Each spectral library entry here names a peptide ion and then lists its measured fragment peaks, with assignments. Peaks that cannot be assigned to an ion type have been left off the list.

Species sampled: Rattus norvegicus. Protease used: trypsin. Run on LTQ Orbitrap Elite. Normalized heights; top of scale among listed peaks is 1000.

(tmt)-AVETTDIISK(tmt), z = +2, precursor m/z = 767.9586
(230.170,1000) [whole tag] (273.212,214) [a_1+] (301.207,466) [b_1+] (372.281,150) [a_2+] (376.276,320) [y_1+] (400.276,286) [b_2+] (463.308,371) [y_2+] (501.323,82) [a_3+] (529.318,326) [b_3+] (576.392,260) [y_3+]
(602.370,39) [a_4+] (630.366,113) [b_4+] (689.477,282) [y_4+] (703.420,29) [a_5+] (731.416,69) [b_5+] (758.953,98) [p-H2O++] (804.504,134) [y_5+] (828.437,25) [b_6-H2O+] (846.441,664) [b_6+] (905.551,118) [y_6+]
(931.535,51) [a_7+] (959.526,275) [b_7+] (1006.599,193) [y_7+] (1072.609,158) [b_8+] (1135.641,137) [y_8+] (1159.646,40) [b_9+] (1234.711,119) [y_9+]
Confidence in the match: 99%

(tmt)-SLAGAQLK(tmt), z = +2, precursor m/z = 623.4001
(101.071,60) [imm Q] (230.170,1000) [whole tag] (289.208,51) [a_1+] (317.202,138) [b_1+] (376.275,307) [y_1+] (402.292,51) [a_2+] (430.287,145) [b_2+] (473.331,66) [a_3+] (489.360,95) [y_2+] (501.325,85) [b_3+]
(558.345,65) [b_4+] (614.397,47) [p-H2O++] (614.887,49) [p-NH3++] (617.419,68) [y_3+] (629.383,82) [b_5+] (745.477,110) [y_5+] (757.439,101) [b_6+] (816.515,173) [y_6+] (870.528,75) [b_7+] (929.604,54) [y_7+]
Confidence in the match: 99%

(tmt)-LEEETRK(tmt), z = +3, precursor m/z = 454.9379
(102.055,168) [imm E] (112.087,43) [imm R-NH3] (230.170,1000) [whole tag] (258.179,42) [y_2-NH3++] (315.259,83) [a_1+] (317.216,396) [y_3++] (343.254,160) [b_1+] (376.276,345) [y_1+] (381.738,60) [y_4++] (446.258,77) [y_5++]
(472.297,249) [b_2+] (515.349,100) [y_2-NH3+] (573.346,64) [a_3+] (601.340,364) [b_3+] (616.398,72) [y_3-NH3+] (702.386,74) [a_4+] (730.382,177) [b_4+]
Confidence in the match: 98%

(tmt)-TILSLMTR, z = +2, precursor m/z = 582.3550
(104.053,223) [imm M] (112.087,103) [imm R-NH3] (158.092,242) [y_1-NH3+] (175.119,1000) [y_1+] (201.124,46) [int LS] (205.101,61) [int MT-CO] (230.170,745) [whole tag] (233.095,81) [int MT] (259.140,340) [y_2-NH3+] (276.167,112) [y_2+]
(296.197,52) [int ILS-H2O] (303.223,179) [a_1+] (314.208,77) [int ILS] (331.218,443) [b_1+] (390.180,128) [y_3-NH3+] (407.207,61) [y_3+] (416.308,124) [a_2+] (444.302,358) [b_2+] (520.292,55) [y_4+] (557.386,349) [b_3+]
(573.350,159) [p-H2O++] (590.297,49) [y_5-NH3+] (607.323,216) [y_5+] (626.408,283) [b_4-H2O+] (644.418,752) [b_4+] (720.409,244) [y_6+] (729.507,127) [a_5+] (739.492,204) [b_5-H2O+] (757.502,520) [b_5+] (833.492,311) [y_7+]
(888.542,239) [b_6+]
Confidence in the match: 99%

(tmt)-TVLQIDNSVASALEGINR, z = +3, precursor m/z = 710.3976
(175.119,310) [y_1+] (230.170,591) [whole tag] (430.288,421) [b_2+] (459.270,531) [y_4+] (543.369,700) [b_3+] (671.429,1000) [b_4+] (701.402,278) [y_6+] (784.519,279) [b_5+] (859.467,690) [y_8+] (899.547,331) [b_6+]
(930.499,850) [y_9+] (1082.624,414) [b_8-H2O+]
Confidence in the match: 99%

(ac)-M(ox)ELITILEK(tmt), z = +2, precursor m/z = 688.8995
(187.145,81) [int IT-CO] (190.053,1000) [b_1+] (197.129,103) [int IT-H2O] (215.140,160) [int IT] (230.170,306) [whole tag] (255.097,179) [b_2-CH4SO+] (319.096,928) [b_2+] (328.225,53) [int LIT] (376.275,407) [y_1+] (404.184,183) [a_3+]
(432.179,483) [b_3+] (505.318,488) [y_2+] (618.403,642) [y_3+] (731.489,242) [y_4+] (832.535,452) [y_5+]
Confidence in the match: 99%